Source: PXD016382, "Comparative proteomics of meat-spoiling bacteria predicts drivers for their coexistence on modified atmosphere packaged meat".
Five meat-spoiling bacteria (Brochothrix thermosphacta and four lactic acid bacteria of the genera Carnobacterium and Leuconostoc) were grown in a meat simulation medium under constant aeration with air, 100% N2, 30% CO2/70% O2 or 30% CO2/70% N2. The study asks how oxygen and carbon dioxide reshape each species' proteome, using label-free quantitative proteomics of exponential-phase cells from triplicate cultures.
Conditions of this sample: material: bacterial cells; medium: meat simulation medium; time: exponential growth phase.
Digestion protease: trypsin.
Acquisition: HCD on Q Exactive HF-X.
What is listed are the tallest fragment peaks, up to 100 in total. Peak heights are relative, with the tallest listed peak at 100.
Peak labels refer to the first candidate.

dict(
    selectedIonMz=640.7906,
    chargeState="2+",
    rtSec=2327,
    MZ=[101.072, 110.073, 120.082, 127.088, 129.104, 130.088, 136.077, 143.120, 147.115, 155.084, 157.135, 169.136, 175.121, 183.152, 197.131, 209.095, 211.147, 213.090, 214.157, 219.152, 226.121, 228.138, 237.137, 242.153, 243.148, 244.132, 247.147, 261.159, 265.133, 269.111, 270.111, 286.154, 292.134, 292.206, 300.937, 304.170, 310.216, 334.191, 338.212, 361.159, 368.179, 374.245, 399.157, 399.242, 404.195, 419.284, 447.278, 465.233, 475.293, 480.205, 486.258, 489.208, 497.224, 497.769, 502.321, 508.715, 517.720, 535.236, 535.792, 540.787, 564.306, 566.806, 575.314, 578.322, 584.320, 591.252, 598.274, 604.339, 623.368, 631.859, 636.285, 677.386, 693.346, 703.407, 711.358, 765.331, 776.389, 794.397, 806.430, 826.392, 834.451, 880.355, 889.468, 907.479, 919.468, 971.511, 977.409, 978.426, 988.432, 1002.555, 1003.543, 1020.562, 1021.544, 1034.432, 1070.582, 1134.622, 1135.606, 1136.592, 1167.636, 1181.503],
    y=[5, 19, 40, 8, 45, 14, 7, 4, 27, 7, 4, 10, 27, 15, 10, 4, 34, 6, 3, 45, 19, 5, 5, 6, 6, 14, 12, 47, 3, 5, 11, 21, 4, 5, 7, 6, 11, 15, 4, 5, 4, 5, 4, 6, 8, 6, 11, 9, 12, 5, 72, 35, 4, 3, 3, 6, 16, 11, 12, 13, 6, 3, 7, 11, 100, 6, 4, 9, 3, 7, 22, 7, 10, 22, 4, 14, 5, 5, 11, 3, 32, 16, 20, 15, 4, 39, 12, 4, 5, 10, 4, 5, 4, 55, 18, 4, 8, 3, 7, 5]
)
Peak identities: imm F (120.082) | y1 (175.121) | a2 (219.152) | b2 (247.147) | int(GPD) (270.111) | b3 (304.170) | int(GPDE) (399.157) | y3 (404.195) | y8-H2O^2+ (480.205) | y8^2+ (489.208) | y9-H2O^2+ (508.715) | y9^2+ (517.720) | y4 (535.236) | y10^2+ (591.252) | y5 (636.285) | y6 (765.331) | y7 (880.355) | y8 (977.409) | y9 (1034.432) | y10 (1181.503)
Interpretation: VFGPDETMS(+27.99)NR (confidence 85%)
Molecular formula: C53H81N15O20S
Monoisotopic mass: 1279.5503 Da
Precursor mass error: +12.8 ppm
Matched intensity: 27%
Bonds covered: 9 of 10
Neutral mass: 1279.567 Da